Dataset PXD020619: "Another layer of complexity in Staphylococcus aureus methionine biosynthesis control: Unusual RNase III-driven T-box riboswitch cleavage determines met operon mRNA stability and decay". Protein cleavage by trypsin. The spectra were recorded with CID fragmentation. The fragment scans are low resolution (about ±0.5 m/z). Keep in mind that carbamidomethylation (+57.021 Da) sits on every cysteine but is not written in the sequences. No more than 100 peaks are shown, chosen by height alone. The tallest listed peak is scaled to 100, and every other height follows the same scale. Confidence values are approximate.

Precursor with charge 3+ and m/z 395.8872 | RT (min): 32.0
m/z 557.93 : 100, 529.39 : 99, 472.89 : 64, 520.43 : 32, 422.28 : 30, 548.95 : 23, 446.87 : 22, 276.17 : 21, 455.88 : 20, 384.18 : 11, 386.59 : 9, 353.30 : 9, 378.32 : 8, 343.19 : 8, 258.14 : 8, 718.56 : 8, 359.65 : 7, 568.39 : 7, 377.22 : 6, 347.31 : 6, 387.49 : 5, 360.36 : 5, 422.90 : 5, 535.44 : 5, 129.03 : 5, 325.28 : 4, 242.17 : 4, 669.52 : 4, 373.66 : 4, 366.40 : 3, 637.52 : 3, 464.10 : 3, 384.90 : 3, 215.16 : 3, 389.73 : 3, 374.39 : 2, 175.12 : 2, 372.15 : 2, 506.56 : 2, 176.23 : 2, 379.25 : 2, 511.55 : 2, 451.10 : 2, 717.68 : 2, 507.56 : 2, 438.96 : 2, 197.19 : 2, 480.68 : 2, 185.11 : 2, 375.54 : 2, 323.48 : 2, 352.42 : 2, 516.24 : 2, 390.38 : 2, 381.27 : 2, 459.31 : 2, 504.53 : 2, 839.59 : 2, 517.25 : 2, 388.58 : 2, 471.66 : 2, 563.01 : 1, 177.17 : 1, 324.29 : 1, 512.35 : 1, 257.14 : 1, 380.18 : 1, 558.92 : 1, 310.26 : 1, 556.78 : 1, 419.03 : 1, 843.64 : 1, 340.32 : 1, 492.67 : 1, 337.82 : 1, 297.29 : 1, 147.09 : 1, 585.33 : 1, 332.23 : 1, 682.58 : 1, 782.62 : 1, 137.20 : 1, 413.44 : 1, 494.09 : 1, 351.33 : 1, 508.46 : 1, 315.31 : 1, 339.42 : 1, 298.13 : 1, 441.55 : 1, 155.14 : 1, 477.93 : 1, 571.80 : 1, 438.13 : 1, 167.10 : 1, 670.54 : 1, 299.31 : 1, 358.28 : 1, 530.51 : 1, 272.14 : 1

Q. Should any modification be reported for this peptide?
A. No, there is none to report.

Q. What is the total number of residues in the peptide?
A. It has 11 residues.

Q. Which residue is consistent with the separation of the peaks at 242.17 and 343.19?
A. The peaks are 101.02 apart, matching threonine (T) with residue mass 101.05.

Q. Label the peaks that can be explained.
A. y2 +EK (276.17), y6^2+ (373.66), y8^2+ +TP (472.89), y9^2+ +L (529.39), y9^3+ (353.30), y10^2+ +G (557.93), b2 +AG (129.03), b3 +L (242.17), b4 +T (343.19), b9^2+ (455.88), b10^2+ +E (520.43), y2-18 (258.14), y10-18^2+ (548.95), b4-18 (325.28), b9-18^2+ (446.87), y7^2+ or b5-18 (422.28)

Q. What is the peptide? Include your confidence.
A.
- AGLTPNKLDEK | 99%